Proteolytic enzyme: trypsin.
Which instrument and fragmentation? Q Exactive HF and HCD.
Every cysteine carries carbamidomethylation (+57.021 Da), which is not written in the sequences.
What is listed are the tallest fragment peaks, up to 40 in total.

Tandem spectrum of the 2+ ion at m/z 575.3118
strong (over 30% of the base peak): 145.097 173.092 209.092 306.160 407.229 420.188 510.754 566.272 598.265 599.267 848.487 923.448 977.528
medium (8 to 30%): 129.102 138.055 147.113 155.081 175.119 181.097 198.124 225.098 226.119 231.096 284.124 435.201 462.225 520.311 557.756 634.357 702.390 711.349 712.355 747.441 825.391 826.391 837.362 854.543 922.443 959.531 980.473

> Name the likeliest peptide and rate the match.
ATETLNIPYK, confident

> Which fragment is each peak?
mz,ion
147.113,y1
407.229,y3
520.311,y4
634.357,y5
747.441,y6
848.487,y7
977.528,y8
173.092,b2
129.102,y1-H2O
155.081,b2-H2O
284.124,b3-H2O
145.097,a2

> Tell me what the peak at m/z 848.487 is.
The identity of the m/z 848.487 peak is y7: the last 7 residues (TLNIPYK), charge 1+.

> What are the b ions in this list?
b2.